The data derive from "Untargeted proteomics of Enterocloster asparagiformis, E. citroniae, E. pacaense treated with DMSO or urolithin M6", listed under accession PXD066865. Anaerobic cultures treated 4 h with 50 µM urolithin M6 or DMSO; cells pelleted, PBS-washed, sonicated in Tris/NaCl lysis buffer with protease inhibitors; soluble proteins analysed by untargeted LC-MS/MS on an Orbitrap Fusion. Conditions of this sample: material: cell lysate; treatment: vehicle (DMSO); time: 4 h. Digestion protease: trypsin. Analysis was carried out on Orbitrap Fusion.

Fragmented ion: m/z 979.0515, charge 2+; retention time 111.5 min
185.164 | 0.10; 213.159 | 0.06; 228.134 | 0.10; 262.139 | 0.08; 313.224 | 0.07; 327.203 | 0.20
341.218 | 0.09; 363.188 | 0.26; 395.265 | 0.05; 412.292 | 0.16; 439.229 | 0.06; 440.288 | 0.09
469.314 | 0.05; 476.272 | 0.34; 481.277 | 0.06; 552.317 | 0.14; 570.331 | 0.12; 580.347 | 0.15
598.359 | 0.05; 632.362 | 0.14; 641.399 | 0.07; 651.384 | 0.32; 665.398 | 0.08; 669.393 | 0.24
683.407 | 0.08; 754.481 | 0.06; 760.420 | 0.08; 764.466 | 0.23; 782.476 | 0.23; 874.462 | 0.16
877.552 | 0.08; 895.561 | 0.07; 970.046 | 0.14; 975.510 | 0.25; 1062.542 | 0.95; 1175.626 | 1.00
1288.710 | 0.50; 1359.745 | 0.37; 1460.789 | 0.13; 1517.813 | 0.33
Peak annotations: 1175.626: y11, 1062.542: y10, 1288.710: y12, 1359.745: y13, 476.272: y4, 1517.813: y15, 651.384: b8-H2O, 363.188: y3, 975.510: y9, 669.393: b8, 764.466: b9-H2O, 782.476: b9, 327.203: b4, 874.462: y8, 412.292: a5, 580.347: b7-H2O, 632.362: y6, 970.046: prec-H2O²⁺, 1460.789: y14, 185.164: a2, 228.134: int(LGG), 440.288: b5, 341.218: int(LGGL), 877.552: b10-H2O, 262.139: y2, 760.420: y7, 641.399: a8, 895.561: b10, 213.159: b2, 754.481: a9, 598.359: b7
Call: VLGGLGTAIISTNQGVITDK (0.99)
Intensity explained: 91% | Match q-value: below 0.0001